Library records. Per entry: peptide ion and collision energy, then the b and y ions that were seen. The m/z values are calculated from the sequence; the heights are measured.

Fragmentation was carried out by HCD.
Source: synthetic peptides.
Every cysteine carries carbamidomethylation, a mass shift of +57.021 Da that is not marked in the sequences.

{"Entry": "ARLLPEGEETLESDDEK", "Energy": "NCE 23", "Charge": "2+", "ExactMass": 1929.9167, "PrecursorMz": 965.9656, "mass_to_charge": [276.155, 593.241, 1655.776, 892.913, 391.182, 454.314, 1338.690, 1540.749, 680.409, 722.284, 1251.522, 147.113], "rel": [999, 475, 369, 311, 300, 175, 172, 168, 149, 129, 106, 81], "label": ["y2", "y5", "b15", "b16 2+", "y3", "b4", "b12", "b14", "b6", "y6", "y11", "y1"]}

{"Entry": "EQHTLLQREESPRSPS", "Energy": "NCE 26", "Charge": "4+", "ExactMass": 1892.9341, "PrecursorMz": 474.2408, "mass_to_charge": [586.786, 543.289, 643.328, 272.148, 564.620, 522.757, 203.103, 446.236, 596.971, 546.285, 630.321, 609.299, 632.818, 429.221, 496.215, 395.167, 699.870, 290.135, 315.664, 422.214, 676.334, 750.394, 535.609, 451.225, 106.050, 588.971, 305.153, 248.611, 568.296, 759.363, 361.695, 258.108, 722.383, 379.200, 391.527, 500.599, 888.406], "rel": [999, 755, 531, 244, 119, 118, 112, 109, 103, 97, 90, 53, 52, 48, 45, 43, 41, 41, 35, 22, 21, 19, 16, 16, 16, 15, 14, 13, 12, 11, 10, 9, 9, 8, 6, 6, 5], "label": ["y10 2+", "y5", "y11 2+", "y5 2+", "b14 3+", "y9 2+", "y2", "y4", "b15 3+", "y14 3+", "y6", "b5", "b10 2+", "y11 3+", "b4", "b3", "y12 2+", "y3", "y6 2+", "b10 3+", "b11 2+", "y13 2+", "b13 3+", "b11 3+", "y1", "y15 3+", "b5 2+", "b4 2+", "b9 2+", "y7", "b6 2+", "b2", "b6", "b9 3+", "y10 3+", "y13 3+", "y8"]}

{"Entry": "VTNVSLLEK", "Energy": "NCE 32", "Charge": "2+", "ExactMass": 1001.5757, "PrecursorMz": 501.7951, "mass_to_charge": [802.467, 589.356, 903.515, 201.123, 688.424, 389.239, 502.324, 315.166, 276.155, 147.113, 414.235, 452.261, 501.267, 401.737, 344.716], "rel": [999, 637, 621, 382, 347, 210, 141, 136, 130, 85, 79, 33, 23, 8, 4], "label": ["y7", "y5", "y8", "b2", "y6", "y3", "y4", "b3", "y2", "y1", "b4", "y8 2+", "b5", "y7 2+", "y6 2+"]}

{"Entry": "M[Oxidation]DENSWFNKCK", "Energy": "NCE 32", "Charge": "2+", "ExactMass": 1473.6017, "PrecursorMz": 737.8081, "mass_to_charge": [307.143, 696.350, 263.070, 549.281, 392.112, 1083.504, 969.461, 882.429, 435.238, 606.777, 147.113, 1212.547, 593.187, 542.256, 506.155, 1327.574, 664.290, 485.234, 441.718], "rel": [999, 799, 705, 544, 453, 438, 433, 414, 340, 305, 246, 189, 150, 142, 140, 140, 108, 43, 28], "label": ["y2", "y5", "b2", "y4", "b3", "y8", "y7", "y6", "y3", "y9 2+", "y1", "y9", "b5", "y8 2+", "b4", "y10", "y10 2+", "y7 2+", "y6 2+"]}

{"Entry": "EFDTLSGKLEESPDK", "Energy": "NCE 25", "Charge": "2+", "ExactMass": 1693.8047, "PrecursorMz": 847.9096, "mass_to_charge": [1089.542, 446.225, 652.341, 359.193, 709.854, 1002.510, 1249.595, 1202.626, 817.394, 783.388, 606.277, 704.310, 575.267, 1120.552, 493.193, 1336.627, 147.113, 1548.706, 945.489, 392.145, 1303.674, 1418.701, 991.509, 693.309, 601.817, 878.425, 545.275, 277.118], "rel": [999, 650, 596, 548, 501, 428, 380, 271, 266, 252, 223, 199, 192, 191, 189, 180, 173, 123, 111, 97, 96, 96, 91, 83, 78, 38, 32, 24], "label": ["y10", "y4", "y12 2+", "y3", "y13 2+", "y9", "b11", "y11", "y7", "y14 2+", "b5", "y6", "y5", "b10", "b4", "b12", "y1", "b14", "y8", "b3", "y12", "y13", "b9", "b6", "y11 2+", "b8", "y10 2+", "b2"]}

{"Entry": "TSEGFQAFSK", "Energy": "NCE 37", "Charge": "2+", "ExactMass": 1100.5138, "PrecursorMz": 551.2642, "mass_to_charge": [189.087, 234.145, 452.250, 381.213, 784.399, 147.113, 913.441, 580.309, 727.377, 1000.473, 364.192, 318.130, 522.219, 290.658, 721.315, 500.740], "rel": [999, 813, 718, 711, 578, 332, 271, 236, 143, 110, 29, 18, 11, 5, 5, 3], "label": ["b2", "y2", "y4", "y3", "y7", "y1", "y8", "y5", "y6", "y9", "y6 2+", "b3", "b5", "y5 2+", "b7", "y9 2+"]}

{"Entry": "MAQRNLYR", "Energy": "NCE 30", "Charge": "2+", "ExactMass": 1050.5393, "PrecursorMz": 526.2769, "mass_to_charge": [175.119, 877.435, 714.372, 565.309, 203.085, 338.182, 451.266, 487.245, 460.757, 601.287, 361.209, 357.689, 439.221], "rel": [999, 683, 370, 282, 174, 137, 132, 131, 110, 110, 62, 41, 35], "label": ["y1", "b7", "b6", "y4", "b2", "y2", "y3", "b4", "y7 2+", "b5", "y5 2+", "b6 2+", "b7 2+"]}

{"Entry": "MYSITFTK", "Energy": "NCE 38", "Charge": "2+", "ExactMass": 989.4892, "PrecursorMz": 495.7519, "mass_to_charge": [248.160, 696.393, 496.277, 395.229, 147.113, 859.456, 609.361, 295.111, 382.143], "rel": [999, 998, 844, 688, 396, 350, 203, 199, 94], "label": ["y2", "y6", "y4", "y3", "y1", "y7", "y5", "b2", "b3"]}

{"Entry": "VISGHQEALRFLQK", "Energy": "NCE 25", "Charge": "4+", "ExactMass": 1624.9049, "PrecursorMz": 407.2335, "mass_to_charge": [471.925, 509.619, 423.907, 707.383, 442.914, 566.827, 663.867, 635.357, 213.160, 147.113, 502.798, 438.277, 535.324, 275.171], "rel": [999, 288, 197, 135, 87, 84, 66, 65, 59, 42, 31, 22, 5, 3], "label": ["y12 3+", "y13 3+", "y10 3+", "y12 2+", "y11 3+", "y9 2+", "y11 2+", "y10 2+", "b2", "y1", "y8 2+", "y7 2+", "y4", "y2"]}

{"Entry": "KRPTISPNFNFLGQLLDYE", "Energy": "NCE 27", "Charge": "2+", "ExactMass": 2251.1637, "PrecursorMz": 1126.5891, "mass_to_charge": [971.531, 914.017, 1053.062, 857.475, 800.933, 596.388, 285.203, 683.420, 1415.779, 837.399, 652.319, 311.124, 1062.542, 539.235, 708.393], "rel": [999, 577, 449, 434, 165, 98, 92, 91, 89, 75, 56, 52, 51, 40, 36], "label": ["b17 2+", "b16 2+", "b18 2+", "b15 2+", "b14 2+", "b5", "b2", "b6", "b12", "y7", "y5", "y2", "y18 2+", "y4", "b12 2+"]}

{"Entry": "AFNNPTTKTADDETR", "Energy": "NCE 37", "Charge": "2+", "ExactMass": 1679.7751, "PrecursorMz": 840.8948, "mass_to_charge": [807.348, 1234.591, 520.236, 276.167, 617.799, 935.443, 405.209, 706.300, 1036.491, 219.113, 1137.538, 635.263, 333.156, 175.119, 447.199, 674.821, 1348.634, 731.842, 569.273, 518.749, 805.376, 1462.677, 1161.553, 468.225, 544.251], "rel": [999, 865, 532, 527, 473, 434, 415, 391, 369, 310, 287, 183, 177, 174, 133, 124, 79, 74, 63, 59, 58, 21, 18, 15, 12], "label": ["y7", "y11", "y4", "y2", "y11 2+", "y8", "y3", "y6", "y9", "b2", "y10", "y5", "b3", "y1", "b4", "y12 2+", "y12", "y13 2+", "y10 2+", "y9 2+", "y14 2+", "y13", "b11", "y8 2+", "b5"]}

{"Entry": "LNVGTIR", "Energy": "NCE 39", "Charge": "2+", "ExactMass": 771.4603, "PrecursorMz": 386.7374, "mass_to_charge": [446.272, 175.119, 545.341, 659.383, 228.134, 389.251, 288.203], "rel": [999, 989, 766, 556, 551, 182, 178], "label": ["y4", "y1", "y5", "y6", "b2", "y3", "y2"]}

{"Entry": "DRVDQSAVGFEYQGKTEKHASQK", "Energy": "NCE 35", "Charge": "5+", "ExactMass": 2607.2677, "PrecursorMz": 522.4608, "mass_to_charge": [486.231, 772.358, 702.865, 767.386, 701.321, 869.431, 614.289, 579.957, 557.304, 570.299, 147.113, 621.333, 362.203, 433.241, 560.950, 684.315, 928.485, 285.653, 840.921, 1113.601, 698.394, 371.204, 272.135, 351.164, 827.437, 511.927, 612.979, 464.746, 307.648, 275.171, 349.701, 468.913, 528.793, 1056.580, 386.683, 871.427, 708.355, 918.966, 243.619], "rel": [999, 998, 975, 820, 723, 702, 686, 521, 404, 385, 321, 312, 299, 298, 296, 292, 264, 211, 190, 172, 164, 153, 138, 137, 100, 93, 91, 91, 80, 70, 69, 68, 61, 50, 50, 48, 39, 36, 26], "label": ["b4", "b7", "y12 2+", "y13 2+", "b6", "y15 2+", "b5", "y15 3+", "y10 2+", "y5", "y1", "y11 2+", "y3", "y4", "y14 3+", "b12 2+", "y8", "y5 2+", "y14 2+", "y10", "y6", "b3", "b2", "b6 2+", "y7", "y13 3+", "y16 3+", "y8 2+", "b5 2+", "y2", "y6 2+", "y12 3+", "y9 2+", "y9", "b7 2+", "b8", "y19 3+", "y16 2+", "b4 2+"]}